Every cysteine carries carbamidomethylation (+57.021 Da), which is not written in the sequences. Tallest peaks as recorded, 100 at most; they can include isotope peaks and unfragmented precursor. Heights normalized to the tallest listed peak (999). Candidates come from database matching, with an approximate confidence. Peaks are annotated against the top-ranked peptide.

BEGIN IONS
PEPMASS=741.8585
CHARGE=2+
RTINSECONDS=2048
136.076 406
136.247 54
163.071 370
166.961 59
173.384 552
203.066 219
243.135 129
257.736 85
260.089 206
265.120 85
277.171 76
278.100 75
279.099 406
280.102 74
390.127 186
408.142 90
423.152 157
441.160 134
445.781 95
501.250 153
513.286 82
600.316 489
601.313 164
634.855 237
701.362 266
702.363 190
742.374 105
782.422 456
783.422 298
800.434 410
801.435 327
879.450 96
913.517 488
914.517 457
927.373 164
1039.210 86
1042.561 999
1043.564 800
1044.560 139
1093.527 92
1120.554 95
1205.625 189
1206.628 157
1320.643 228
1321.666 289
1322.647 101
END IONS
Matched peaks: 163.071: y2 +SG | 278.100: y3 +D | 441.160: y4 +Y | 265.120: b2 +TY | 501.250: b4 +VH | 600.316: b5 +V | 701.362: b6 +T | 800.434: b7 +V | 913.517: b8 +L | 1042.561: b9 +E | 1205.625: b10 +Y | 1320.643: b11 +D | 260.089: y3-H2O | 423.152: y4-H2O | 782.422: b7-H2O | 203.066: int. DS | 243.135: int. LE | 279.099: int. YD | 408.142: int. EYD | 136.076: imm(Y) | 280.102: int. YD isotope | 702.363: b6 isotope | 783.422: b7-H2O isotope | 801.435: b7 isotope | 914.517: b8 isotope | 1043.564: b9 isotope | 1044.560: b9 2nd isotope | 1206.628: b10 isotope
Match: TYVHVTVLEYDSG, firm, 99%
Modified residues: none | Molecular formula: C67H99N15O23 | Theoretical neutral mass: 1481.7038 Da | Mass error: -0.9 ppm | Explained intensity: 76% | Bond coverage: 9 of 12 | Taxon: Ferrimicrobium acidiphilum | Precursor neutral mass: 1481.702 Da | Specificity: one end was not made by the enzyme

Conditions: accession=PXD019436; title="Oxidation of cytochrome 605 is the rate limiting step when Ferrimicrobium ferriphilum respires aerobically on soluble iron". Sample: Ferrimicrobium acidiphilum DSM 19497. Protease used: trypsin. Instrument = Orbitrap Fusion; fragmentation = HCD.